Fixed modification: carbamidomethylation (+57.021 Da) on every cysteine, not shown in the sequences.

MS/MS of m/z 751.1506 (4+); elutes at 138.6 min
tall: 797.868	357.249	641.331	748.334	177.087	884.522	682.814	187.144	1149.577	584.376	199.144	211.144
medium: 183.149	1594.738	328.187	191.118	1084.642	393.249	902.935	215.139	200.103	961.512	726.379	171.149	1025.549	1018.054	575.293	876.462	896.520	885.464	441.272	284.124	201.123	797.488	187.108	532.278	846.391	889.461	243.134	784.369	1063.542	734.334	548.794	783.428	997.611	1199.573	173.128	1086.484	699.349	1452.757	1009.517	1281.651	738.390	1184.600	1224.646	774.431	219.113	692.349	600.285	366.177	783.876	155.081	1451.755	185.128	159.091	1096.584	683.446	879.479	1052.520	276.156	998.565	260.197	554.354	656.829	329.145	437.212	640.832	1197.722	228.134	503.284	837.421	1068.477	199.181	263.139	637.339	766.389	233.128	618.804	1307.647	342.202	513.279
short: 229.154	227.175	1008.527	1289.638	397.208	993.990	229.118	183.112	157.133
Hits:
1. DIHAYVIGGHGDEMVPLISISNVGGIPLK, probability 99%
Formula: C135H217N35O40S
Error: -0.3 ppm
Share of listed intensity explained: 37%
Backbone bonds with an ion: 19 of 28
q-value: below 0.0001
Source protein: Malate dehydrogenase 1 (mdh1, O67655)
Location: 181-209
Organism: Aquifex aeolicus
Observed mass: 3000.573 Da
Order not shown by the fragments: D1-I2, I7-H10, G11-E13, G24-I26, L28-K29
Peak assignments: 260.197 [y2+], 357.249 [y3+], 584.376 [y6+], 683.446 [y7+], 797.488 [y8+], 884.522 [y9+], 997.611 [y10+], 1084.642 [y11+], 1197.722 [y12+], 879.479 [y26+++], 229.118 [b2+], 366.177 [b3+], 437.212 [b4+], 219.113 [b4++], 600.285 [b5+], 699.349 [b6+], 1063.542 [b10+], 532.278 [b10++], 682.814 [b13++], 748.334 [b14++], 1594.738 [b15+], 797.868 [b15++], 846.391 [b16++], 902.935 [b17++], 961.512 [y19-NH3++], 993.990 [b19-H2O++], 201.123 [a2+], 228.134 [IGG internal]

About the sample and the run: In terms of species, the sample is from Aquifex aeolicus. Conditions of this sample: strain: VF5; material: cells; medium: SME mineral medium with thiosulfate under H2/CO2; time: late exponential phase; extract: total protein extract (5% SDS), S-Trap digestion. Protease: trypsin. Fragment spectra were generated by HCD and measured on Q Exactive.